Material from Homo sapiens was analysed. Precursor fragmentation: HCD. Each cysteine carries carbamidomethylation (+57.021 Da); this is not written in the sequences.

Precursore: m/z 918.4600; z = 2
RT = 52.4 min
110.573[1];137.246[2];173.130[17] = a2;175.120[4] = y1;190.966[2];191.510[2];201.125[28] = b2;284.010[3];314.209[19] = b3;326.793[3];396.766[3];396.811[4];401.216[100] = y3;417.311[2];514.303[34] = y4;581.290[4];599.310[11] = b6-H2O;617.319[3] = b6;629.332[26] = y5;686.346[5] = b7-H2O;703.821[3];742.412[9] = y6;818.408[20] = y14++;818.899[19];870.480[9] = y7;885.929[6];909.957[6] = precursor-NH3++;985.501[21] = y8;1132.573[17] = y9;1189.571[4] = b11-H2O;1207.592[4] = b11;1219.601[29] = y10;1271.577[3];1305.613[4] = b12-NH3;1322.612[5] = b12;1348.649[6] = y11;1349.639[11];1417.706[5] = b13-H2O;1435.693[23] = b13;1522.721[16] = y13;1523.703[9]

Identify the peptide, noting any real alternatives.
SILSSESFDQLDLPER
Assignment confidence: 0.99

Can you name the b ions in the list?
b2, b3, b6, b11, b12 and b13.

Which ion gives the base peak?
That's y3 at m/z 401.216, in other words the last 3 residues (PER), charge 1+.

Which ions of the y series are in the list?
y1, y3, y4, y5, y6, y7, y8, y9, y10, y11, y13 and y14.